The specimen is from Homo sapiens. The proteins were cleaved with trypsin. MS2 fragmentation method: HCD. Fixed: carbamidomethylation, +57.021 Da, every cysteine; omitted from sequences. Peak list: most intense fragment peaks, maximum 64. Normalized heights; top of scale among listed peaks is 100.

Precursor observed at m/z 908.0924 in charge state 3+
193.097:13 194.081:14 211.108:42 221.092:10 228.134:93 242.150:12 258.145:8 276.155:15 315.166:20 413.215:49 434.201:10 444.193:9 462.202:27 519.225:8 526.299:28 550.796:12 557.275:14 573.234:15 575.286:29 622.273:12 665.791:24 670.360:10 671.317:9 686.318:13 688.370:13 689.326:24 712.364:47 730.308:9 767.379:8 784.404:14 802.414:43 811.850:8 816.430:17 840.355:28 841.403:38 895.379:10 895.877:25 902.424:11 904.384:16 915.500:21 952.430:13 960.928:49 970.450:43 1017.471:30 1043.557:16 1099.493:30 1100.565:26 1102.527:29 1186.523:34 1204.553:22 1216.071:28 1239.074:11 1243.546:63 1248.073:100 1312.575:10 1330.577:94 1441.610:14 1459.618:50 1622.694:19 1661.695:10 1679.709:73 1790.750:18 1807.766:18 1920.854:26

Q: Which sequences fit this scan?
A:
1. VQSGM(+15.99)GLILQGYESGSEEEGEIHEK, probability 0.99

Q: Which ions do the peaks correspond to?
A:
y23^2	1248.073
y12	1330.577
b2	228.134
y15	1679.709
y11	1243.546
y13	1459.618
y17^2	960.928
y3	413.215
y6	712.364
y8	970.450
b8	802.414
b2-NH3	211.108
y7	841.403
y10	1186.523
y18^2	1017.471
y9	1099.493
y20^2	1102.527
y23-CH4SO^2	1216.071
y15^2	840.355
y4	526.299
y17	1920.854
y16-NH3^2	895.877
b7	689.326
y12^2	665.791
y22^2	1204.553
b9	915.500
b3	315.166
y14	1622.694
y16-NH3	1790.750
y16	1807.766
b10	1043.557
y16^2	904.384
y2	276.155
b8-H2O	784.404
y13-H2O	1441.610
y8-H2O	952.430
internal GY-CO	193.097
internal LQ	242.150
y11^2	622.273
y23-H2O^2	1239.074
precursor-NH3^3	902.424
y15-H2O	1661.695
y16-H2O^2	895.379
y12-H2O	1312.575
internal GY	221.092
b7-H2O	671.317
y13^2	730.308
y2-H2O	258.145
y14^2	811.850
b5	519.225

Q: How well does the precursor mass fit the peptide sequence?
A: The calculated m/z is 908.0886, so the error is +4.2 ppm.

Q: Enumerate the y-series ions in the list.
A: y2, y3, y4, y6, y7, y8, y9, y10, y11, y12, y13, y14, y15, y16, y17, y18, y20, y22 and y23.

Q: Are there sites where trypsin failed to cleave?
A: No.

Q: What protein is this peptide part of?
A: Serine/threonine-protein kinase PRP4 homolog (PRP4K, Q13523), residues 129 to 153.